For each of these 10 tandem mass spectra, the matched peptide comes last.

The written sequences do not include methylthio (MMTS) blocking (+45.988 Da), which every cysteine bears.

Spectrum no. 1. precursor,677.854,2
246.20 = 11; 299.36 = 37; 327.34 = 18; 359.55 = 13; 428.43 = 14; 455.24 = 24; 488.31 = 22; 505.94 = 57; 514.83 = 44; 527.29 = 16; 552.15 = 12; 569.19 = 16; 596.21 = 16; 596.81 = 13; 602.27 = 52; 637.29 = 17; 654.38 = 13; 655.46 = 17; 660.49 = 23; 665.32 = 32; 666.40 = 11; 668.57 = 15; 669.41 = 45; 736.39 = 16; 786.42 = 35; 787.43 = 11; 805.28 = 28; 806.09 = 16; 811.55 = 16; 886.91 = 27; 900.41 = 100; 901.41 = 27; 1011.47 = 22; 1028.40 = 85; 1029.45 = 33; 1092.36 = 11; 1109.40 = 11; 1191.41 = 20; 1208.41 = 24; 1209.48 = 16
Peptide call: YYQNLANELVK
Match probability: 0.99
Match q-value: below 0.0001
Fragment annotation:
* 246.20 = y2
* 299.36 = a2
* 455.24 = b3
* 488.31 = y4
* 505.94 = y9-H2O^2
* 514.83 = y9^2
* 552.15 = b4-NH3
* 569.19 = b4
* 596.21 = y10^2
* 602.27 = y5
* 665.32 = b5-NH3
* 666.40 = b5-NH3 13C
* 736.39 = b6-NH3
* 786.42 = y7
* 787.43 = y7 13C
* 900.41 = y8
* 901.41 = y8 13C
* 1011.47 = y9-NH3
* 1028.40 = y9
* 1029.45 = y9 13C
* 1092.36 = b9-NH3
* 1109.40 = b9
* 1191.41 = y10 or b10-NH3
* 1208.41 = b10
* 1209.48 = b10 13C

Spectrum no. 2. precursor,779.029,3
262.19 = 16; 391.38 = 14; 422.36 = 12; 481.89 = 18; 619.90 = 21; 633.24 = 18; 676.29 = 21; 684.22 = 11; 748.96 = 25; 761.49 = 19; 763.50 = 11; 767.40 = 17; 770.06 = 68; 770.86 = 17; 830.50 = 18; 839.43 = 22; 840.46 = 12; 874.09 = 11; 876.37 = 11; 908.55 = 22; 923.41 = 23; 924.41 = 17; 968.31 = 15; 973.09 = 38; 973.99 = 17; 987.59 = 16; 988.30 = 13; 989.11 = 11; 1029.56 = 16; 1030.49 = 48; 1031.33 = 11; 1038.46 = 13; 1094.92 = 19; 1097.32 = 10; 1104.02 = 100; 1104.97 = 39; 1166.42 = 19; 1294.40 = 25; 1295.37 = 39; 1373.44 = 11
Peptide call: KFDEGRNDFEEEYSVETIK
Match probability: 0.99
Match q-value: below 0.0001
Fragment annotation:
* 391.38 = b3
* 481.89 = b8^2
* 619.90 = b10^2
* 676.29 = y6
* 684.22 = b11^2
* 748.96 = b12^2
* 830.50 = b13^2
* 839.43 = y7
* 840.46 = y7 13C
* 874.09 = b14^2
* 908.55 = y15^2
* 923.41 = b15^2
* 968.31 = y8
* 973.09 = y16^2
* 988.30 = b16^2
* 1029.56 = b17-H2O^2
* 1030.49 = y17^2
* 1038.46 = b17^2
* 1094.92 = b18^2 or y18-H2O^2
* 1097.32 = y9
* 1104.02 = y18^2
* 1373.44 = y11

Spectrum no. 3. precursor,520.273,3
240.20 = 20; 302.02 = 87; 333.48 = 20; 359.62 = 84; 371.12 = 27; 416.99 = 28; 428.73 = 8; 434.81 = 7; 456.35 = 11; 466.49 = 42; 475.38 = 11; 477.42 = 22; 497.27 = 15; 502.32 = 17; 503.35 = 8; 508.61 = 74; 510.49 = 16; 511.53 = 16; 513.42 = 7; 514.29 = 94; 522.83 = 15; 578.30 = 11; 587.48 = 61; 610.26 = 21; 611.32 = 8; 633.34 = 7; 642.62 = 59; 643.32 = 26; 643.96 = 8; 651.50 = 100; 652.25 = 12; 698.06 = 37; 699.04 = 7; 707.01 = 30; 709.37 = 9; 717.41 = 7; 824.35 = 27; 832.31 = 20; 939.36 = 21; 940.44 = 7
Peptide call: EKQELVDDGRIEK
Match probability: 0.99
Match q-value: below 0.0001
Fragment annotation:
* 240.20 = b2-H2O or y6^3
* 302.02 = y5^2
* 359.62 = y6^2
* 416.99 = y7^2
* 428.73 = b11^3 or y11-H2O^3
* 434.81 = y11^3
* 466.49 = y8^2
* 477.42 = y12^3
* 497.27 = b4-H2O
* 514.29 = parent-H2O^3
* 522.83 = y9^2
* 578.30 = y10-H2O^2
* 587.48 = y10^2
* 610.26 = b5-H2O
* 633.34 = b11-H2O^2
* 642.62 = b11^2
* 651.50 = y11^2
* 698.06 = b12-H2O^2
* 707.01 = b12^2
* 709.37 = b6-H2O
* 717.41 = y6
* 824.35 = b7-H2O
* 832.31 = y7
* 939.36 = b8-H2O

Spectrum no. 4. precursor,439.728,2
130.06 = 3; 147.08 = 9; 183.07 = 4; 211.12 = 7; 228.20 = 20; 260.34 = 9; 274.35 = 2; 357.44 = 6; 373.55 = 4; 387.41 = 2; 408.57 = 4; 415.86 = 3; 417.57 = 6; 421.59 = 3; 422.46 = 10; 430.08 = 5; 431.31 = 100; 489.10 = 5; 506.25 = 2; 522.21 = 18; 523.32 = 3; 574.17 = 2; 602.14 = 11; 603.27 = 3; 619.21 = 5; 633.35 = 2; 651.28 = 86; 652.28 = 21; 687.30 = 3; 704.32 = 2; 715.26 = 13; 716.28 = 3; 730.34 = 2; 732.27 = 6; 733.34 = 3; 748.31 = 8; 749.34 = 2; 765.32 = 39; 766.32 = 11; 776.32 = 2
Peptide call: LNECIIK
Match probability: 0.99
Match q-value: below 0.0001
Fragment annotation:
* 130.06 = y1-NH3
* 147.08 = y1
* 211.12 = b2-NH3
* 228.20 = b2
* 260.34 = y2
* 489.10 = b4-NH3
* 506.25 = b4
* 522.21 = y4
* 523.32 = y4 13C
* 602.14 = b5-NH3
* 603.27 = b5-NH3 13C
* 619.21 = b5
* 633.35 = y5-H2O
* 651.28 = y5
* 652.28 = y5 13C
* 715.26 = b6-NH3
* 716.28 = b6-NH3 13C
* 732.27 = b6
* 733.34 = b6 13C
* 748.31 = y6-NH3
* 749.34 = y6-NH3 13C
* 765.32 = y6
* 766.32 = y6 13C

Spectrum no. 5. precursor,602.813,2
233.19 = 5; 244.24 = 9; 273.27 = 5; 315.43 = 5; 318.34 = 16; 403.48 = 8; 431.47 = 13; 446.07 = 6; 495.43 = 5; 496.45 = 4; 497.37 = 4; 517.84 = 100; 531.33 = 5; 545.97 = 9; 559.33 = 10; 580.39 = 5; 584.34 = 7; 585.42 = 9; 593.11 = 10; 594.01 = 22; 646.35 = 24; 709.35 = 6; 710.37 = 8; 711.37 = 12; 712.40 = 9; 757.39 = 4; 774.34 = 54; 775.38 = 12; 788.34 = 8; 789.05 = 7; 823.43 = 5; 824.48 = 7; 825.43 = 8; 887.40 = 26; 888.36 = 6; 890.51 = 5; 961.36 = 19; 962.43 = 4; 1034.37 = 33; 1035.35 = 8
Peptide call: AVFIQDTDAPK
Match probability: 0.99
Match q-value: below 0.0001
Fragment annotation:
* 244.24 = y2
* 318.34 = b3
* 431.47 = b4
* 517.84 = y9^2
* 559.33 = b5
* 594.01 = parent-H2O^2
* 646.35 = y6
* 774.34 = y7
* 887.40 = y8
* 888.36 = y8 13C
* 890.51 = b8
* 961.36 = b9
* 962.43 = b9 13C
* 1034.37 = y9
* 1035.35 = y9 13C

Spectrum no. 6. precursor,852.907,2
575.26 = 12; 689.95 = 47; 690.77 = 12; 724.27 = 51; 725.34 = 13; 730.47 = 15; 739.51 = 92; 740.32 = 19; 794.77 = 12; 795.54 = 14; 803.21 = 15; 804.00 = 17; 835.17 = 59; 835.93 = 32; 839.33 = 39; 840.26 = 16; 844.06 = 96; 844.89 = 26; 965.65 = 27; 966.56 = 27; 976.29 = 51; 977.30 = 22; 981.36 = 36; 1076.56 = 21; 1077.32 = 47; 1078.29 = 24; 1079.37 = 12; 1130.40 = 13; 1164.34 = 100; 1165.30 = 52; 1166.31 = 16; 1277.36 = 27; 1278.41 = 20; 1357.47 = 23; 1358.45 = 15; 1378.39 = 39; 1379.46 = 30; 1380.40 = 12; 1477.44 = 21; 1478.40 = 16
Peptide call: VQVTLSTHDCGGLSNK
Match probability: 0.99
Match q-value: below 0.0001
Fragment annotation:
* 575.26 = y6
* 689.95 = y13^2
* 724.27 = y7
* 725.34 = y7 13C
* 739.51 = y14^2
* 803.21 = y15^2
* 839.33 = y8
* 840.26 = y8 13C
* 844.06 = parent-H2O^2
* 976.29 = y9
* 977.30 = y9 13C
* 981.36 = b9
* 1077.32 = y10
* 1078.29 = y10 13C
* 1130.40 = b10
* 1164.34 = y11
* 1165.30 = y11 13C
* 1277.36 = y12
* 1278.41 = y12 13C
* 1357.47 = b13
* 1358.45 = b13 13C
* 1378.39 = y13
* 1379.46 = y13 13C
* 1477.44 = y14
* 1478.40 = y14 13C

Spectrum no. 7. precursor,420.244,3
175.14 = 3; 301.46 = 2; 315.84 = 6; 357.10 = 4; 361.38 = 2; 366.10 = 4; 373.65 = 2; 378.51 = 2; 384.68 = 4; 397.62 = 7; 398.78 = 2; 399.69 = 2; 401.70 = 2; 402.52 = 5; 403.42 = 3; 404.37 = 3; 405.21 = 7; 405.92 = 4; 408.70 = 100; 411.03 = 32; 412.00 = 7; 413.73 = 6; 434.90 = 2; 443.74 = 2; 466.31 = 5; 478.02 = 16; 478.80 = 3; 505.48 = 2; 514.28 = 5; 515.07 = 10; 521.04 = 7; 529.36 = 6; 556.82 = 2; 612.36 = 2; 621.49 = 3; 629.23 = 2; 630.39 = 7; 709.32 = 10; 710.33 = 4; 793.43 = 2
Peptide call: QHTVYTGVIIK
Match probability: 0.90
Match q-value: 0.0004
Fragment annotation:
* 466.31 = b4
* 529.36 = y5
* 629.23 = b5
* 630.39 = y6
* 793.43 = y7

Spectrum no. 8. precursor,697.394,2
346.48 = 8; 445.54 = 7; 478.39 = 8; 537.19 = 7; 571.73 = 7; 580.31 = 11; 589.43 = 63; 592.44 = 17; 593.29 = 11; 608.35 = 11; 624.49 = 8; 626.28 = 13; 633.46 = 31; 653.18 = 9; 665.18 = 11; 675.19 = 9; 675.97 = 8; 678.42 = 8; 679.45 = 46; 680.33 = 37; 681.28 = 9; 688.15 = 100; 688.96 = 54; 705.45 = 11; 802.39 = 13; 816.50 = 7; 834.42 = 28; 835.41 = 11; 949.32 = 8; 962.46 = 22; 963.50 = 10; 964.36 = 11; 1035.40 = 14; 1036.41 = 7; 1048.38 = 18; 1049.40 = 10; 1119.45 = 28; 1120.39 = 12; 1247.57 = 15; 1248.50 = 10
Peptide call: SESQKEIFVAKK
Match probability: 0.90
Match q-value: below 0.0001
Fragment annotation:
* 589.43 = y10^2
* 592.44 = y5
* 624.49 = b11^2
* 688.15 = parent-H2O^2
* 705.45 = y6
* 802.39 = b7
* 816.50 = y7-H2O
* 834.42 = y7
* 835.41 = y7 13C
* 949.32 = b8
* 962.46 = y8
* 963.50 = y8 13C
* 1048.38 = b9
* 1049.40 = b9 13C
* 1119.45 = b10
* 1120.39 = b10 13C
* 1247.57 = b11
* 1248.50 = b11 13C

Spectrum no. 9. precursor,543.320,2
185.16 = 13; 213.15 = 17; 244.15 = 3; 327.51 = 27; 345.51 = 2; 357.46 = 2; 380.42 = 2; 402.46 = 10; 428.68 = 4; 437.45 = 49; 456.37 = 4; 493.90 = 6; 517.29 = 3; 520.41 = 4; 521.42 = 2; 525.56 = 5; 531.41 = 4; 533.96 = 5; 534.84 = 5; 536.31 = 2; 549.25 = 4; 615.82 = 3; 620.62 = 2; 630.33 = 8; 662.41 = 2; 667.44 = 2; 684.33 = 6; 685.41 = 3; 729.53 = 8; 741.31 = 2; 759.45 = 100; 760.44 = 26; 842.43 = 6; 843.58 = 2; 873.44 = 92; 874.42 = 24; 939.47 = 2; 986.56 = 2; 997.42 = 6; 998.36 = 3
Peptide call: VLNPIFGPTK
Match probability: 0.99
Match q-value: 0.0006
Fragment annotation:
* 185.16 = a2
* 213.15 = b2
* 437.45 = y8^2
* 493.90 = y9^2
* 520.41 = b5-NH3
* 521.42 = b5-NH3 13C
* 531.41 = y5-H2O
* 549.25 = y5
* 662.41 = y6
* 667.44 = b6-NH3
* 684.33 = b6
* 685.41 = b6 13C
* 759.45 = y7
* 760.44 = y7 13C
* 873.44 = y8
* 874.42 = y8 13C
* 939.47 = b9
* 986.56 = y9

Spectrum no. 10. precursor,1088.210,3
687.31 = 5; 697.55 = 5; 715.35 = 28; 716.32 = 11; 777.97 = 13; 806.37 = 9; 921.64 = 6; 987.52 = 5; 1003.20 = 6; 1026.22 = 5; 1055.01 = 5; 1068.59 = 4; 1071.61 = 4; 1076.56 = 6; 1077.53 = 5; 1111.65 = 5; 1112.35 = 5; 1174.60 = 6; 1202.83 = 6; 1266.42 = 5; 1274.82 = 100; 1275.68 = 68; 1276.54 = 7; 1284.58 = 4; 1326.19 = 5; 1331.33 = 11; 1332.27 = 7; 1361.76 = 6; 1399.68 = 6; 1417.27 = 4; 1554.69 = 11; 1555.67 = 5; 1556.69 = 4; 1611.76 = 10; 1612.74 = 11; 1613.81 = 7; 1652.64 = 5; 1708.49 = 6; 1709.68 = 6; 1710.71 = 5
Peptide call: GEYDHLPEVAFYMVGPIEEVVQKAETLAK
Match probability: 0.90
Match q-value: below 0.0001
Fragment annotation:
* 715.35 = b6
* 716.32 = b6 13C
* 777.97 = y14^2
* 806.37 = y15^2
* 921.64 = y17^2
* 987.52 = y9
* 1003.20 = y18^2
* 1026.22 = y27^3
* 1068.59 = y10-H2O
* 1076.56 = y19^2
* 1274.82 = y23^2
* 1331.33 = y24^2
* 1399.68 = y25^2
* 1554.69 = y14
* 1555.67 = y14 13C
* 1611.76 = y15
* 1612.74 = y15 13C
* 1708.49 = b15
* 1709.68 = b15 13C

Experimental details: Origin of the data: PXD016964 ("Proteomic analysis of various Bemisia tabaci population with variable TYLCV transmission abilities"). Sample source (organism): Bemisia tabaci. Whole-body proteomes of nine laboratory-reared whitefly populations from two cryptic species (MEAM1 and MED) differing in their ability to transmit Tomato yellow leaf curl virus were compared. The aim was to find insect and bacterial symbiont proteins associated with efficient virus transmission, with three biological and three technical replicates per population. The sample: material: whole adult insects; medium: cotton seedlings. Proteolysis was carried out with trypsin. Instrument = LTQ Orbitrap Velos. MS2 resolution: low (0.5 m/z tolerance).